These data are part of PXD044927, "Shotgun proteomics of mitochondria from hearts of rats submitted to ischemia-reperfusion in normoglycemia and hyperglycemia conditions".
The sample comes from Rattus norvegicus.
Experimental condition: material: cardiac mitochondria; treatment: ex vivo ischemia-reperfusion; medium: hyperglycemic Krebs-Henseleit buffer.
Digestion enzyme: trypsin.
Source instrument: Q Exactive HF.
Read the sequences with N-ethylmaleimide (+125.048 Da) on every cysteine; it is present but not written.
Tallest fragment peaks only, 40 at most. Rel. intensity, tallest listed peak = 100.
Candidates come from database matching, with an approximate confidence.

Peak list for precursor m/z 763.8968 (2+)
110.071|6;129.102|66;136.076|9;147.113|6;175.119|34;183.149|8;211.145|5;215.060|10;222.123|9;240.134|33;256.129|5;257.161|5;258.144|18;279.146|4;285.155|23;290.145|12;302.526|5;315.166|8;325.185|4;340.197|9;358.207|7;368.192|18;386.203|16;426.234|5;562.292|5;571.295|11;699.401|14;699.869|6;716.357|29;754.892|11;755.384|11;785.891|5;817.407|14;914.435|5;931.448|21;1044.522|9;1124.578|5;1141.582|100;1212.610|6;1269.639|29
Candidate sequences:
* EKGAPLNTPVTEDR | 99%
Mods: none
Calculated mass: 1525.7736 Da
Mass error: +3.5 ppm
Intensity explained: 69%
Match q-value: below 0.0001
From protein: Electron transfer flavoprotein-ubiquinone oxidoreductase, mitochondrial (Etfdh, Q6UPE1)
Explained peaks:
175.119  y1
183.149  int(PL-CO)
211.145  int(PL)
240.134  b2-H2O
257.161  int(KGA)
258.144  b2
290.145  y2
315.166  b3
325.185  int(PLN)
358.207  a4
368.192  b4-H2O
386.203  b4
426.234  int(PLNT)
562.292  y10-H2O^2+
571.295  y10^2+
716.357  y6
754.892  p-H2O^2+
755.384  p-NH3^2+
817.407  y7
931.448  y8
1044.522  y9
1141.582  y10
1212.610  y11
1269.639  y12